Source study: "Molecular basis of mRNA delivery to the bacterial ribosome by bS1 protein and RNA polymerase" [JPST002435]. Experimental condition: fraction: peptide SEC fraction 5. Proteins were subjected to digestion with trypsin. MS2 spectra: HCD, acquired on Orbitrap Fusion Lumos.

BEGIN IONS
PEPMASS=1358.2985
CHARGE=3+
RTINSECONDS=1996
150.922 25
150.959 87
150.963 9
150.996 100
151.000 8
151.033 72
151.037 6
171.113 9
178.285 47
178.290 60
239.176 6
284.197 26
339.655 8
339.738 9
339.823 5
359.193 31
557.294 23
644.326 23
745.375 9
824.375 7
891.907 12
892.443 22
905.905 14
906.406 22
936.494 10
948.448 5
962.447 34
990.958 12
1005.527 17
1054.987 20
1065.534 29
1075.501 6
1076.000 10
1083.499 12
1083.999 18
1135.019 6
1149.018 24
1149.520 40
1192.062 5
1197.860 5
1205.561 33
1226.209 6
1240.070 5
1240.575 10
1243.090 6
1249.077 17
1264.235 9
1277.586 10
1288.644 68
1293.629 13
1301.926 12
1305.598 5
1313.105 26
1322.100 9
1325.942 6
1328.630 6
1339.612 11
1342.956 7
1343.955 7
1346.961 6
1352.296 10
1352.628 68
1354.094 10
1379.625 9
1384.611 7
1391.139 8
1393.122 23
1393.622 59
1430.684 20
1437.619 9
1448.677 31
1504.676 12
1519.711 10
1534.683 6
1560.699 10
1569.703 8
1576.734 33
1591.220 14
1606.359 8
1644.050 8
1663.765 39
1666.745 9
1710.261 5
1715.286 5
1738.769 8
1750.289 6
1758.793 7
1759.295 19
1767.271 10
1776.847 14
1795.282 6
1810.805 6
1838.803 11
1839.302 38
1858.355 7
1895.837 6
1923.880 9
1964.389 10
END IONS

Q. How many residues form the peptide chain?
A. A total of 40 residues.

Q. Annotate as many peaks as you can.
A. {"y3 +PDK": 359.193, "y5 +PT": 557.294, "y6 +S": 644.326, "y7 +T": 745.375, "y8 +F": 892.443, "y9 +I": 1005.527, "y12 +PGE": 1288.644, "y13 +C[Carbamidomethyl]": 1448.677, "y14 +A": 1519.711, "y15 +G": 1576.734, "y16 +S": 1663.765, "y17 +L": 1776.847, "y21 2+": 1075.501, "y25 2+": 1322.100, "y28 2+ +PMH": 1504.676, "y35 2+": 1795.282, "y36 2+ +S": 1838.803, "b2 +VA": 171.113, "b3 +L": 284.197, "b11": 936.494, "b12 +E": 1065.534, "b14 +PM": 1293.629, "b15 +H": 1430.684, "b17 2+ +C[Carbamidomethyl]G": 824.375, "b18 +Y": 1810.805, "b18 2+": 905.905, "b19 +I": 1923.880, "b19 2+": 962.447, "b20 2+ +G": 990.958, "b21 2+ +Q": 1054.987, "b22 2+ +G": 1083.499, "b23 2+ +M": 1149.018, "b24 2+ +L": 1205.561, "b25 2+ +S": 1249.077, "b26 2+ +G": 1277.586, "b27 2+ +A": 1313.105, "b28 2+ +C[Carbamidomethyl]": 1393.122, "b31 2+ +PGE": 1534.683, "b32 2+ +I": 1591.220, "b34 2+ +FT": 1715.286, "b35 2+ +S": 1758.793, "b25-H2O 2+": 1240.070, "b25-NH3 2+": 1240.575, "b28-NH3 2+": 1384.611, "b35-NH3 2+": 1750.289, "precursor-H2O 3+": 1352.296, "precursor-NH3 3+": 1352.628, "b18 2+ iso1": 906.406, "y21 2+ iso1": 1076.000, "b22 2+ iso1": 1083.999, "b23 2+ iso1": 1149.520, "b28 2+ iso1": 1393.622, "b35 2+ iso1": 1759.295, "y36 2+ iso1": 1839.302}

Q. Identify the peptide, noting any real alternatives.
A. VALLSGGGSGHEPMHC[Carbamidomethyl]GYIGQGMLSGAC[Carbamidomethyl]PGEIFTSPTPDK (99%)

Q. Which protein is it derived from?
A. PEP-dependent dihydroxyacetone kinase, dihydroxyacetone-binding subunit DhaK (dhaK, P76015), residues 46 to 85.

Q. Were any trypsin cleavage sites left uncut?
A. It has none.

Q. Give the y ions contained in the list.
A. y3, y5, y6, y7, y8, y9, y12, y13, y14, y15, y16, y17, y21, y25, y28, y35 and y36.